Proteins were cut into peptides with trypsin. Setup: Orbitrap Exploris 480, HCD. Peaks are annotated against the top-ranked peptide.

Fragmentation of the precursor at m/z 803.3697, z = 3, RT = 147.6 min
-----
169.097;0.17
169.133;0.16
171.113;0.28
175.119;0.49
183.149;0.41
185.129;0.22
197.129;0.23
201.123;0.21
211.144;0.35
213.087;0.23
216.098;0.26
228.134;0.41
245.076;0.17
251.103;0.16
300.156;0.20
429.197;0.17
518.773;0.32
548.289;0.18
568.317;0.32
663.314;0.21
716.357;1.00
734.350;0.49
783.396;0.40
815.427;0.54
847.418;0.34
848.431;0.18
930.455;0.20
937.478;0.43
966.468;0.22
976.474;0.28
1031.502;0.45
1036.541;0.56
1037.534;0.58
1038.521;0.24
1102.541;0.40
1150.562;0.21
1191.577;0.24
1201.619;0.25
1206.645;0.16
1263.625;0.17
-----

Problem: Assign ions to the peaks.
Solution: {"y1+": 175.119, "b2+": 185.129, "b3+": 300.156, "b4+": 429.197, "y4+": 548.289, "y5+": 663.314, "y6+": 734.350, "y8+": 976.474, "y10+": 1191.577}

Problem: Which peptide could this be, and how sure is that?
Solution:
1) ALDELDSDWTASQELADELMR (confident)

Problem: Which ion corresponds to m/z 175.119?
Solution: m/z 175.119: y1+, the last residue (R), charge 1+.